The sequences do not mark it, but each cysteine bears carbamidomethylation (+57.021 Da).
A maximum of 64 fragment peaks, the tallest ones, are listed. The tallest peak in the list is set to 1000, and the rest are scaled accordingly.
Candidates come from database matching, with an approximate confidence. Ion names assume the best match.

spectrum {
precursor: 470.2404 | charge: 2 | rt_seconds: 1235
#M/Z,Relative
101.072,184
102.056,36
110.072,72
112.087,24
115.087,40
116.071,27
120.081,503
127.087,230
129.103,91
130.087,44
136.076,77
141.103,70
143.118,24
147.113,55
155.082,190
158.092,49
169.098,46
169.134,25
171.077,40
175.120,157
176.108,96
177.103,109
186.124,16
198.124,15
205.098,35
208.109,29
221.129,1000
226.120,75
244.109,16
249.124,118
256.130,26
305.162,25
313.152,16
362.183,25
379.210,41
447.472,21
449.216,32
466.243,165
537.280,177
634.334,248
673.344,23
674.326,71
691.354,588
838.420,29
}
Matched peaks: y1 +R (175.120), y3 +GF (379.210), y4 +S (466.243), y5 +A (537.280), y6 +P (634.334), y7 +G (691.354), y8 +F (838.420), b2 +TF (249.124), y1-NH3 (158.092), y2-NH3 (305.162), y3-NH3 (362.183), y4-NH3 (449.216), y7-H2O (673.344), y7-NH3 (674.326), a2 (221.129), int. GP-CO (127.087), int. PA-CO (141.103), int. GP (155.082), int. PA (169.098), int. FG-CO (177.103), int. FG (205.098), int. GPA (226.120), int. PAS (256.130), int. GPAS (313.152), Imm-R-NH3 (112.087), Imm-F (120.081)
Peptide: TFGPASGFR (confident)
Modified residues: none; Elemental formula: C43H62N12O12; Calculated monoisotopic mass: 938.4610 Da; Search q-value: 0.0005; Source protein: Desmin (DES, A0A3Q2H6B4); Position in protein: 17-25; Observed mass: 938.466 Da; Residues the ladder does not order: G7-F8

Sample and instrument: Origin (species): Equus caballus. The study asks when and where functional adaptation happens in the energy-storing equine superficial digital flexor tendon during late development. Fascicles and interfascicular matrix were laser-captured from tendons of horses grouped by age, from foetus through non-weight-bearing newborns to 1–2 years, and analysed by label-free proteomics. Sample conditions: material: superficial digital flexor tendon interfascicular matrix. The protease here was trypsin. The instrument in this experiment was Q Exactive.